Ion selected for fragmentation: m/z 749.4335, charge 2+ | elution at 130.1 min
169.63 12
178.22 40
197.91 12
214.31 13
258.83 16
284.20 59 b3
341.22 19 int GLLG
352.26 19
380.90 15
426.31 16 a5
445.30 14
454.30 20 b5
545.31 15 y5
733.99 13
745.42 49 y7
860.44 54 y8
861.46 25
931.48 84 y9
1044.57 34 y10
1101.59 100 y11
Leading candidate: LGLLGLAN[Deamidated]SLAIEGR (confidence 0.99)
Modifications: deamidation on N8
Calculated mass: 1496.8562 Da
Intensity explained: 71%
Bonds covered: 7 of 14
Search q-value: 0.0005
Source protein: Peroxisomal multifunctional enzyme type 2 (HSD17B4, P51659)
Species: Homo sapiens
Measured neutral mass: 1496.852 Da
Stretches of unproven order: L1-L3, S9-L10, A11-R15

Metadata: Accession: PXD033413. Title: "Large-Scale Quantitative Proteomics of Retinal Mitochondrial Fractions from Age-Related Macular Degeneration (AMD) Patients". The sample was taken from Homo sapiens. Experimental condition: material: retinal pigment epithelium, organelle-enriched fraction; clinical group: no AMD (Minnesota Grading System stage 1). Enzyme: trypsin. MS/MS acquired on Orbitrap Fusion Lumos.